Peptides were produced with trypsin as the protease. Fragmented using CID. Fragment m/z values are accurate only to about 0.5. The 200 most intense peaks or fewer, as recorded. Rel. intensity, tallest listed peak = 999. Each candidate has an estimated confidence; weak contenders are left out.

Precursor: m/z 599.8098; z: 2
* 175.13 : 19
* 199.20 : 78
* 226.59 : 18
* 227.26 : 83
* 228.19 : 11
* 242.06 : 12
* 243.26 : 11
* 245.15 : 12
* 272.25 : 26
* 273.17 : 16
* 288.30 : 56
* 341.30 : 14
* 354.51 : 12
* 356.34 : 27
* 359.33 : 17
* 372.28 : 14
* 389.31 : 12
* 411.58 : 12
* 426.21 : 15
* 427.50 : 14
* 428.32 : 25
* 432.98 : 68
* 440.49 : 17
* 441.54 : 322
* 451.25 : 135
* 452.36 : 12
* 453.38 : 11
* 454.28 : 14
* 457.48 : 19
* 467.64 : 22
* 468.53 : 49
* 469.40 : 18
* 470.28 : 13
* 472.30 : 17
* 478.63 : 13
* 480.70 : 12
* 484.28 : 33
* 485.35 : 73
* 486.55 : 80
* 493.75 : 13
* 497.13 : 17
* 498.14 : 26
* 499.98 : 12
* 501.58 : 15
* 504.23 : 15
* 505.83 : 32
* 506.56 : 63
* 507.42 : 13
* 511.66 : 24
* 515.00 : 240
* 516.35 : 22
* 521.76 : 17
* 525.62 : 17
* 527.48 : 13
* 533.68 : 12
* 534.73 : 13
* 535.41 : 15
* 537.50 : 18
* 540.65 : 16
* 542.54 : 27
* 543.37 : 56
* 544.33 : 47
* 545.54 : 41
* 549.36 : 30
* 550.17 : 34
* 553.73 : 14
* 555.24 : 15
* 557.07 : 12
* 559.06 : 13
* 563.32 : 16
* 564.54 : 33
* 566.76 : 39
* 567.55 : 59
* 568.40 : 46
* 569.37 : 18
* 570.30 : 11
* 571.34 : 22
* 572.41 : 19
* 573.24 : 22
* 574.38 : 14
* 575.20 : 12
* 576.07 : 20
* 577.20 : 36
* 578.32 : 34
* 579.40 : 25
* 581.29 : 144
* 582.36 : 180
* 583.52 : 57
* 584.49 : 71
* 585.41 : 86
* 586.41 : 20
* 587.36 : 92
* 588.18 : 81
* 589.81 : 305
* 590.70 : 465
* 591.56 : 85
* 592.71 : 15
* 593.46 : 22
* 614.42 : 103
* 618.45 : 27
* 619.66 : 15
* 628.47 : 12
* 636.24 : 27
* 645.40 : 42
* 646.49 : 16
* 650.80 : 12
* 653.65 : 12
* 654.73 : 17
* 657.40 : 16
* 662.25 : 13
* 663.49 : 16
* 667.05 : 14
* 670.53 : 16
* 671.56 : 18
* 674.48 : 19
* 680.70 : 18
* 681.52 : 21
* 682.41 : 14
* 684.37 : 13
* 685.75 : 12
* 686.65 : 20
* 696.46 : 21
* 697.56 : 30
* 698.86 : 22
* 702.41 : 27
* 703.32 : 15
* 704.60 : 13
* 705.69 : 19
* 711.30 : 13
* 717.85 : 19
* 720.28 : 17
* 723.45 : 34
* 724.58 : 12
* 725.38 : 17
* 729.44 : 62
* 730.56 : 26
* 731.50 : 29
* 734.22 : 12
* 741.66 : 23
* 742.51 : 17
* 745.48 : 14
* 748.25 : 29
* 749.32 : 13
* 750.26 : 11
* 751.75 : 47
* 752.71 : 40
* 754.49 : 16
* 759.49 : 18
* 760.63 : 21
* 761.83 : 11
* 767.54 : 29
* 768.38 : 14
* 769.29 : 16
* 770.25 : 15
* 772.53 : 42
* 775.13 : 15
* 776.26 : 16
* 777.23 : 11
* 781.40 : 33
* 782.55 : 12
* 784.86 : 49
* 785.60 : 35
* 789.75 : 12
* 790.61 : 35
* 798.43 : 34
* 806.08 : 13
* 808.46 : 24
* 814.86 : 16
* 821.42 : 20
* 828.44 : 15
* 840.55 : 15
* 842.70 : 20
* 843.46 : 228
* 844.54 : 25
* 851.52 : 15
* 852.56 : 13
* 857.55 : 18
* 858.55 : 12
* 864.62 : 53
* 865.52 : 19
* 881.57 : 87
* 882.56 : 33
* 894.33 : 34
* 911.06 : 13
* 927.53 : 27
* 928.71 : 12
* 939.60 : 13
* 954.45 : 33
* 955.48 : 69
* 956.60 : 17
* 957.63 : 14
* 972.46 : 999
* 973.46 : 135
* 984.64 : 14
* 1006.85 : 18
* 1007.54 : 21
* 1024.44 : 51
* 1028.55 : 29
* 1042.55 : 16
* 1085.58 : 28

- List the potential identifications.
  1. IIENDYYIR (0.99)

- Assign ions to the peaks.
  199.20 a2; 227.26 b2; 288.30 y2; 356.34 b3; 451.25 y3; 585.41 b5; 586.41 b5 M+1; 590.70 parent-18^2; 614.42 y4; 729.44 y5; 843.46 y6; 844.54 y6 M+1; 954.45 y7-18; 955.48 y7-17; 956.60 y7-17 M+1; 972.46 y7; 973.46 y7 M+1; 1007.54 b8-17; 1085.58 y8

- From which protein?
  Metabotropic glutamate receptor 3 (CGI_10001665, K1RWX7), residues 1757 to 1765.

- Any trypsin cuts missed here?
  There are none.

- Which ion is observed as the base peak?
  The peak at m/z 972.46 belongs to y7, i.e. the last 7 residues (ENDYYIR), charge 1+.

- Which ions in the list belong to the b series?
  b2, b3 and b5.